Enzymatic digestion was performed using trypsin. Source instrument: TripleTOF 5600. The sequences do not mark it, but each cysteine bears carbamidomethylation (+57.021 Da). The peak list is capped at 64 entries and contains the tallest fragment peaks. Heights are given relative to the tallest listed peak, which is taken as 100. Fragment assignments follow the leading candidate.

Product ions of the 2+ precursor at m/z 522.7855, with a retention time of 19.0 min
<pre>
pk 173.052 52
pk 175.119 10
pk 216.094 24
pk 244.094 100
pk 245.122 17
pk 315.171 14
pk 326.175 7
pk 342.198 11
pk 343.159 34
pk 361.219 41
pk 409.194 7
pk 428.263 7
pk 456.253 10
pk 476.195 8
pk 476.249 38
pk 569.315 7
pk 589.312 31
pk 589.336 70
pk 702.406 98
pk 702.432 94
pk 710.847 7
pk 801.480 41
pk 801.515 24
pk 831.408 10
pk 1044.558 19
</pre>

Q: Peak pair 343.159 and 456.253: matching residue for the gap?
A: Gap: 113.094 | Match: leucine or isoleucine (L/I) | Residue mass: 113.084

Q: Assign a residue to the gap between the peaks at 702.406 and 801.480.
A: The gap equals 99.074 and corresponds to valine (V), which has a residue mass of 99.068.

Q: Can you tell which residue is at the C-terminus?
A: R, arginine.

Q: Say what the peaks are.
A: y1 +R (175.12) | y3 +VS (361.22) | y4 +D (476.25) | y5 +L (589.34) | y6 +L (702.41) | y7 +V (801.48) | b2 +DG (173.05) | b3 +A (244.09) | b4 +V (343.16) | b5 +L (456.25) | b6 +L (569.32) | y2-NH3 (245.12) | y8-NH3++ (428.26) | a3 (216.09) | a4 (315.17) | precursor (1044.56) | int. LLD (342.20)

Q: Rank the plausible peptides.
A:
#1 DGAVLLDVSR, 99%

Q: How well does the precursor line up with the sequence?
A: Against the calculated m/z of 522.7878, the error is -4.5 ppm.

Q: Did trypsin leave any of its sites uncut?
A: None were missed.